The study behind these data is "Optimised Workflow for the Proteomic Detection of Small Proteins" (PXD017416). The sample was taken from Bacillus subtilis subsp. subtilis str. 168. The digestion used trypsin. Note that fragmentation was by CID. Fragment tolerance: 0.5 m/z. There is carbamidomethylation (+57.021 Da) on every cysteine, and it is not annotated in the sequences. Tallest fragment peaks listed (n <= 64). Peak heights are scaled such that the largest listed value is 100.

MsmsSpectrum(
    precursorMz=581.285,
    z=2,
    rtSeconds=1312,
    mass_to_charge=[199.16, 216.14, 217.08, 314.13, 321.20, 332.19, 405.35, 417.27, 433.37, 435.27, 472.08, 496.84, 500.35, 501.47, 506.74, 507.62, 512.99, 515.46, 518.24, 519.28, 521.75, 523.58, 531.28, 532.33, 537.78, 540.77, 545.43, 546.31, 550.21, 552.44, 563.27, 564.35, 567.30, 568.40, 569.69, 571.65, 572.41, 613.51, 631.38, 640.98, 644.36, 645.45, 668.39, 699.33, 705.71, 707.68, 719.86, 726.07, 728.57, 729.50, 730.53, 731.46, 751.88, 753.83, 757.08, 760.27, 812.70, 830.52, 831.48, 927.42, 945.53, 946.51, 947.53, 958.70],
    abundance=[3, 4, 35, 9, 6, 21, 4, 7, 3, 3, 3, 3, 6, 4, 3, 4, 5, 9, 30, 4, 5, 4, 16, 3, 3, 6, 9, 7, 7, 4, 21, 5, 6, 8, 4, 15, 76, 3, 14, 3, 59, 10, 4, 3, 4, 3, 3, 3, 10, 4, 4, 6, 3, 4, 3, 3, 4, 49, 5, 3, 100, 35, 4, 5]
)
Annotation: b9 = 945.53, precursor-H2O++ = 572.41, b6 = 644.36, b8 = 830.52, y9 = 946.51, y2 = 217.08, y5 = 518.24, y3 = 332.19, b5 = 531.28, y6 = 631.38, b6 13C = 645.45, y3-H2O = 314.13, b7 = 731.46, y5-H2O = 500.35, b8 13C = 831.48, y5 13C = 519.28, y9 13C = 947.53, b2 = 216.14, b5 13C = 532.33, b9-H2O = 927.42, y10++ = 537.78
Interpretation: SKEGEISVDPT
Match confidence: very strong, 99%
Next best: none close
Modified residues: none; Formula: C48H80N12O21; Theoretical neutral mass: 1160.5561 Da; Intensity explained: 69%; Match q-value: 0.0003; Protein match: Uncharacterized protein YlxR (ylxR, P32728); Neutral mass: 1160.555 Da